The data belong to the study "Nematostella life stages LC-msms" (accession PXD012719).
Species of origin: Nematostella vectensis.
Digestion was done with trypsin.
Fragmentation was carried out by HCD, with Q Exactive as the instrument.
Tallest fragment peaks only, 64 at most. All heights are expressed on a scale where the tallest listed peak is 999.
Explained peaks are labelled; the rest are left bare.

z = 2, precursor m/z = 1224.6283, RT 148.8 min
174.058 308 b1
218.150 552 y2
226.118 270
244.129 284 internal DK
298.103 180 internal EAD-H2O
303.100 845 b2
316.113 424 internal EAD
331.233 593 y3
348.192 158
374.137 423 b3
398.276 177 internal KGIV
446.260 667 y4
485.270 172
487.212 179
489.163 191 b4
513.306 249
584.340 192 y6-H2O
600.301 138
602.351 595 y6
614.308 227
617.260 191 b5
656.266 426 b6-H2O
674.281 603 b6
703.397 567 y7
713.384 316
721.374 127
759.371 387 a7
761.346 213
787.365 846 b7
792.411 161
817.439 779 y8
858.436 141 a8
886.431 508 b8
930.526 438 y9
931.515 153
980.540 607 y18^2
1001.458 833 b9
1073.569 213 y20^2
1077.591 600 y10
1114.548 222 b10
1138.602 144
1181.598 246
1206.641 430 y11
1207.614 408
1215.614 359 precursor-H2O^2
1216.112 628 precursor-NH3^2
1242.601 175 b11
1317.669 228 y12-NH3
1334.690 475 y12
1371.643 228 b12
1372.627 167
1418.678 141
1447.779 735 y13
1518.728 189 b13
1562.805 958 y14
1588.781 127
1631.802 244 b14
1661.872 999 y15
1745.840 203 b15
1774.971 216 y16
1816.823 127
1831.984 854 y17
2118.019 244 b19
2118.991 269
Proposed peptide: (ac)-MEADKGIVDLQEFLNTGVDIAK (prob. 0.90)
PTMs: acetylation on the N-terminus; Backbone bonds with an ion: 19 of 21; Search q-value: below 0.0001; Stretches of unproven order: G17-V18, A21-K22